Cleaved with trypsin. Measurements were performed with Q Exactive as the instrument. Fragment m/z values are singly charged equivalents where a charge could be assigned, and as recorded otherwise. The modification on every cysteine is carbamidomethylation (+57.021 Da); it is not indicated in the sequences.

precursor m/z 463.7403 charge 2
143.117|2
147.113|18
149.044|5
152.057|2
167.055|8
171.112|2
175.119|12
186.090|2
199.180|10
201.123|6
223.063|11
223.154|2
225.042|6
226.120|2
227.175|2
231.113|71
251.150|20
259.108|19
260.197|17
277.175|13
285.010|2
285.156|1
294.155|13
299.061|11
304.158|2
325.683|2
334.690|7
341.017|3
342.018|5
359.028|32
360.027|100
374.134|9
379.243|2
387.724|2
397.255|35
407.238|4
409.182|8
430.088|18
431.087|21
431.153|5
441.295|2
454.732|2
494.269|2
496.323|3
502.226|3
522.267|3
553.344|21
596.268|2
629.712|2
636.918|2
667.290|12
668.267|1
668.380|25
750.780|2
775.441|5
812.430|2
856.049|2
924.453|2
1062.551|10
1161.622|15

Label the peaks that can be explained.
ion	m/z
a2	231.113
y3	397.255
y6	668.380
y5	553.344
HL internal	251.150
b2	259.108
y1	147.113
y2	260.197
y5^2+	277.175
GVH internal	294.155
b6	667.290
b3	374.134
DGVH internal	409.182
y6^2+	334.690
b4	431.153
GVHL internal	407.238
y4	496.323
y6-H2O^2+	325.683
y3-H2O	379.243
HL-CO internal	223.154
precursor-H2O^2+	454.732

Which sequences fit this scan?
(-17.03)-QFDGVHLK (very high, 99%)